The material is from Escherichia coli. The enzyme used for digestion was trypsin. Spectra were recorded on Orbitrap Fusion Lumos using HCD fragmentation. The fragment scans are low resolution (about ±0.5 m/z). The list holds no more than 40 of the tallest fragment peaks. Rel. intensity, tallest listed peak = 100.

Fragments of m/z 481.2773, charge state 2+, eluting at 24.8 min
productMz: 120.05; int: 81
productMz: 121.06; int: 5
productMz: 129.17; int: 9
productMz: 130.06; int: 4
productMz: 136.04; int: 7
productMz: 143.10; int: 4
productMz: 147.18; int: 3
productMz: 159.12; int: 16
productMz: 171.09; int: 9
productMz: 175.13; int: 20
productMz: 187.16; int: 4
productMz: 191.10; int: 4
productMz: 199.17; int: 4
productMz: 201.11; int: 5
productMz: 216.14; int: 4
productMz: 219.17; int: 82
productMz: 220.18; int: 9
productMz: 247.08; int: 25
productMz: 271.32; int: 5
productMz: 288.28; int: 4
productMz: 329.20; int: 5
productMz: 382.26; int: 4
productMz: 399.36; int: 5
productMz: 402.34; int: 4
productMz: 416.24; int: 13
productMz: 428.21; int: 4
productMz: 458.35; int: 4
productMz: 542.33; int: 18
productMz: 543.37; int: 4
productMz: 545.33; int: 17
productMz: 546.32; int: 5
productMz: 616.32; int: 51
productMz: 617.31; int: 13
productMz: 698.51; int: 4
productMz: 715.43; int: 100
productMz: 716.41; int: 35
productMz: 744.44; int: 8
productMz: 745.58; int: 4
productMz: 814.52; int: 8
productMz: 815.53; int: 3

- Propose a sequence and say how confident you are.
  FVVAEQLR 99%

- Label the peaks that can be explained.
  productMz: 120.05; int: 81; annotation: ?
productMz: 121.06; int: 5; annotation: ?
productMz: 129.17; int: 9; annotation: ?
productMz: 130.06; int: 4; annotation: ?
productMz: 136.04; int: 7; annotation: ?
productMz: 143.10; int: 4; annotation: ?
productMz: 147.18; int: 3; annotation: ?
productMz: 159.12; int: 16; annotation: ?
productMz: 171.09; int: 9; annotation: ?
productMz: 175.13; int: 20; annotation: y(1)
productMz: 187.16; int: 4; annotation: ?
productMz: 191.10; int: 4; annotation: ?
productMz: 199.17; int: 4; annotation: ?
productMz: 201.11; int: 5; annotation: ?
productMz: 216.14; int: 4; annotation: ?
productMz: 219.17; int: 82; annotation: a(2)
productMz: 220.18; int: 9; annotation: ?
productMz: 247.08; int: 25; annotation: b(2)
productMz: 271.32; int: 5; annotation: ?
productMz: 288.28; int: 4; annotation: y(2)
productMz: 329.20; int: 5; annotation: ?
productMz: 382.26; int: 4; annotation: ?
productMz: 399.36; int: 5; annotation: ?
productMz: 402.34; int: 4; annotation: ?
productMz: 416.24; int: 13; annotation: y(3)
productMz: 428.21; int: 4; annotation: ?
productMz: 458.35; int: 4; annotation: ?
productMz: 542.33; int: 18; annotation: ?
productMz: 543.37; int: 4; annotation: ?
productMz: 545.33; int: 17; annotation: y(4)
productMz: 546.32; int: 5; annotation: b(5)
productMz: 616.32; int: 51; annotation: y(5)
productMz: 617.31; int: 13; annotation: y(5) isotope
productMz: 698.51; int: 4; annotation: ?
productMz: 715.43; int: 100; annotation: y(6)
productMz: 716.41; int: 35; annotation: y(6) isotope
productMz: 744.44; int: 8; annotation: ?
productMz: 745.58; int: 4; annotation: ?
productMz: 814.52; int: 8; annotation: y(7)
productMz: 815.53; int: 3; annotation: y(7) isotope

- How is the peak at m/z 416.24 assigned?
  The signal at m/z 416.24 corresponds to y(3), namely the last 3 residues (QLR), charge 1+.